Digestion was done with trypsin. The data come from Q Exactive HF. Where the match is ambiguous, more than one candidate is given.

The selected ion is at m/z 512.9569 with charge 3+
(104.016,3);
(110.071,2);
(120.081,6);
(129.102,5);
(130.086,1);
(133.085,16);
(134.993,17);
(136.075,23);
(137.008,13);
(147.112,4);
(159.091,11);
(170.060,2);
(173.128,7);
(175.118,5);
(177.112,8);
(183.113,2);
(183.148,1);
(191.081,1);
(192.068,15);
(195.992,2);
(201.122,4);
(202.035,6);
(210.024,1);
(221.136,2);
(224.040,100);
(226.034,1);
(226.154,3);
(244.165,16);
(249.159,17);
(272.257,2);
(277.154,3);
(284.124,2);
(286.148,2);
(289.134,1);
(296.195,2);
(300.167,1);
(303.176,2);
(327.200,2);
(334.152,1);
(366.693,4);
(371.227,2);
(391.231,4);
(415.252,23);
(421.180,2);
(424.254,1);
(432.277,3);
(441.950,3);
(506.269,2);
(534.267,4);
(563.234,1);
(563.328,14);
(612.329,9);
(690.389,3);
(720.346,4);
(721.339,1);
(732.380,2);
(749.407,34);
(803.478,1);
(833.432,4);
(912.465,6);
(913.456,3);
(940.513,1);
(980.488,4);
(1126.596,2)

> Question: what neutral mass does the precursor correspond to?
1535.849 Da [(m/z − 1.00728) × 3].

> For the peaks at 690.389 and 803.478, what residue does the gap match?
Spacing 113.089 -> leucine or isoleucine (L/I), residue mass 113.084.

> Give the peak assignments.
* 147.112 = y1+ +K
* 244.165 = y2+ +P
* 391.231 = y3+ +F
* 690.389 = y5+ +WI
* 803.478 = y6+ +L
* 1126.596 = y9+ +ADH
* 612.329 = y10++ +P
* 201.122 = b2+ +LS
* 129.102 = y1-H2O+
* 130.086 = y1-NH3+
* 226.154 = y2-H2O+
* 183.113 = b2-H2O+
* 296.195 = b3-H2O+
* 173.128 = a2+
* 110.071 = immonium H
* 120.081 = immonium F
* 159.091 = immonium W

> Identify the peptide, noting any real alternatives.
LSLPADHLWIFPK [firm, 99%]